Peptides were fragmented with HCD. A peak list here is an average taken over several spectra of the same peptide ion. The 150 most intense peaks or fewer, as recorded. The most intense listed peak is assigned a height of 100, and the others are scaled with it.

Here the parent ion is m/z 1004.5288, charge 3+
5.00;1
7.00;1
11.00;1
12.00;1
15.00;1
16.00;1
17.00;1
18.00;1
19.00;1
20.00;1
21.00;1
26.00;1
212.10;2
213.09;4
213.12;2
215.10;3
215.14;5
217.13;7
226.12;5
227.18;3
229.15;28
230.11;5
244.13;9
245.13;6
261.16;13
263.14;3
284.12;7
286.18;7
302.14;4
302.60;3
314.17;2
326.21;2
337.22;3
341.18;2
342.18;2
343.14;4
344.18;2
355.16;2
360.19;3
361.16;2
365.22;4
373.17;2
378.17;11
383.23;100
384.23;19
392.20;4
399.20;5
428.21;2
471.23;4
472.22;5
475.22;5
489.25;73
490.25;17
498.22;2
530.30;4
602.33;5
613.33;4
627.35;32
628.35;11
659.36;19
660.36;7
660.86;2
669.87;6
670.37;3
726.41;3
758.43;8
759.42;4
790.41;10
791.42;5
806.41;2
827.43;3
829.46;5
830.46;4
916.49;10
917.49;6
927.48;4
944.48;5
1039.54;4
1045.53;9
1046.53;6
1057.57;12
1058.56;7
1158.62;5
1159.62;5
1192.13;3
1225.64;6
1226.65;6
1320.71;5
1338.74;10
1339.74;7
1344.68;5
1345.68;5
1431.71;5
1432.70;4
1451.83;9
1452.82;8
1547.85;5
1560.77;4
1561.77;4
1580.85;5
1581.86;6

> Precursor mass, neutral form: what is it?
3010.565 Da. Working: subtract the proton mass 1.00728 from the m/z, then multiply by 3.

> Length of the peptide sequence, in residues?
It has 30 residues.

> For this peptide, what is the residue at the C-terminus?
Lysine, i.e. K.

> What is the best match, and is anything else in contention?
ETAAGSLTGRIPALIESGELESAVGLPMNK
Confidence in the match: 0.99

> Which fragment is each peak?
213.09: b2-H2O, 215.14: internal LT, 227.18: internal LI, 244.13: y2-NH3, 261.16: y2, 284.12: b3-H2O, 302.14: b3, 342.18: internal LPM, 343.14: internal PMN, 355.16: b4-H2O, 373.17: b4, 392.20: y3, 399.20: internal GLPM, 471.23: y4-H2O, 472.22: y4-NH3, 489.25: y4, 490.25: y4 iso1, 602.33: y5, 613.33: b13++, 659.36: y6, 660.36: y6 iso1, 669.87: b14++, 670.37: b14++ iso1, 726.41: b15++, 758.43: y7, 829.46: y8, 830.46: y8 iso1, 916.49: y9, 917.49: y9 iso1, 927.48: b19++, 944.48: b10, 1039.54: b11-H2O, 1045.53: y10, 1046.53: y10 iso1, 1057.57: b11, 1058.56: b11 iso1, 1158.62: y11, 1159.62: y11 iso1, 1225.64: b13, 1226.65: b13 iso1, 1320.71: b14-H2O, 1338.74: b14, 1339.74: b14 iso1, 1344.68: y13, 1345.68: y13 iso1, 1431.71: y14, 1432.70: y14 iso1, 1451.83: b15, 1452.82: b15 iso1, 1560.77: y15, 1561.77: y15 iso1, 1580.85: b16, 1581.86: b16 iso1

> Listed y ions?
y2, y3, y4, y5, y6, y7, y8, y9, y10, y11, y13, y14 and y15.

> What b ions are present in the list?
b3, b4, b10, b11, b13, b14, b15, b16 and b19.